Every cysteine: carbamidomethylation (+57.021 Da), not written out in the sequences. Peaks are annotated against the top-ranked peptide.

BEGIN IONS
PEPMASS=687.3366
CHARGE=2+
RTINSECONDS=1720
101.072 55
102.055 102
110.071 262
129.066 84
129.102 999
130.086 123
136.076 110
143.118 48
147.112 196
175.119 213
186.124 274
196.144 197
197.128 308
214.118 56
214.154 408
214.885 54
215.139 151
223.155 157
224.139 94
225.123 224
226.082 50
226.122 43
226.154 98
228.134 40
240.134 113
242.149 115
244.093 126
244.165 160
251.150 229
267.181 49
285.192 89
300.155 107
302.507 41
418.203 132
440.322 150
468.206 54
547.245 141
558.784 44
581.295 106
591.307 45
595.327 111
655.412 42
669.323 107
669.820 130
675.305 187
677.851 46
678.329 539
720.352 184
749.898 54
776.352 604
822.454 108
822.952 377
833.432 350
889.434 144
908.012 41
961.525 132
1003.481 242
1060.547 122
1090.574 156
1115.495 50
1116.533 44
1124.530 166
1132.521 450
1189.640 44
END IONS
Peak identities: y6+ at 776.352; precursor-H2O++ at 678.329; y9+ at 1132.521; a2+ at 214.154; y8+ at 1003.481; b2-NH3+ at 225.123; y1+ at 175.119; y5+ at 675.305; y7+ at 889.434; y4+ at 547.245; y3+ at 418.203; b2+ at 242.149; b5-NH3+ at 581.295; immonium E at 102.055; b2-H2O+ at 224.139; a1+ at 101.072; b4-NH3+ at 468.206; y9-NH3+ at 1115.495
Leading candidate: QIENLTQENER, probability 99%
Modified residues: none
Elemental formula: C55H92N18O23
Precursor mass error: +0.3 ppm
Share of listed intensity explained: 37%
Bonds covered: 8 of 10
Further peaks fit a co-eluting peptide: GKVEKLESELSR, charge 2, m/z 687.88; its peaks: b2+ at 186.124; b3+ at 285.192; y5+ at 591.307; b6+ at 655.412; y6+ at 720.352; y7+ at 833.432; y8+ at 961.525; y9+ at 1090.574; y10+ at 1189.640

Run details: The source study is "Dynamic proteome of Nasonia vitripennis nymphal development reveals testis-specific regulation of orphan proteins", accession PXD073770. In terms of species, the sample is from Nasonia vitripennis. Enzymatic digestion was performed using trypsin. Acquisition was done on Q Exactive HF.